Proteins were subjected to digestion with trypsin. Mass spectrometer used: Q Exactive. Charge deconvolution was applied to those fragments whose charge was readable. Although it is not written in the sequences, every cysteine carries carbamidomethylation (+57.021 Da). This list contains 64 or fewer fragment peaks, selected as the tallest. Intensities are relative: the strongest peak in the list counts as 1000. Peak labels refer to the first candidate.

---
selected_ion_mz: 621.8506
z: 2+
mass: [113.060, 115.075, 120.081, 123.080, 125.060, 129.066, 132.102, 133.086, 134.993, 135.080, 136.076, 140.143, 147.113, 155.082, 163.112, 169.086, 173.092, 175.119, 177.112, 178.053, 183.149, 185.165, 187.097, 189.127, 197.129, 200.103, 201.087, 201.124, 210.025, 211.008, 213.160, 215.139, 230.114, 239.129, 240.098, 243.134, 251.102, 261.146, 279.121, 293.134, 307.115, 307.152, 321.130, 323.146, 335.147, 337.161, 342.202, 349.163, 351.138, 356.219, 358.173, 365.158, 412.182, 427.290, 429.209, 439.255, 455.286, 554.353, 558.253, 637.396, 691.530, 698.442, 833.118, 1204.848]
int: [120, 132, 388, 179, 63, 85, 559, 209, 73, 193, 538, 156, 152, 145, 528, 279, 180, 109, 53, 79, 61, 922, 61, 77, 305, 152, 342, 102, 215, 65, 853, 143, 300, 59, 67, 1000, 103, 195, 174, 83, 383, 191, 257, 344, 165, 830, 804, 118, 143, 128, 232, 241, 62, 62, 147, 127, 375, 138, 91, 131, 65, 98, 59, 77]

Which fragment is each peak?
132.102 = y1 +L, 261.146 = y2 +E, 213.160 = b2 +VL, 342.202 = b3 +E, 455.286 = b4 +L, 554.353 = b5 +V, 243.134 = y2-H2O, 637.396 = b6-H2O, 185.165 = a2, 427.290 = a4, 356.219 = int. LEL, 358.173 = int. TQQ, 429.209 = int. TQQA

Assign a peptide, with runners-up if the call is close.
VLELVTQQAEL
Estimated probability: 0.99

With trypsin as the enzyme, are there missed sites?
The peptide contains none.

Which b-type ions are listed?
b2, b3, b4 and b5.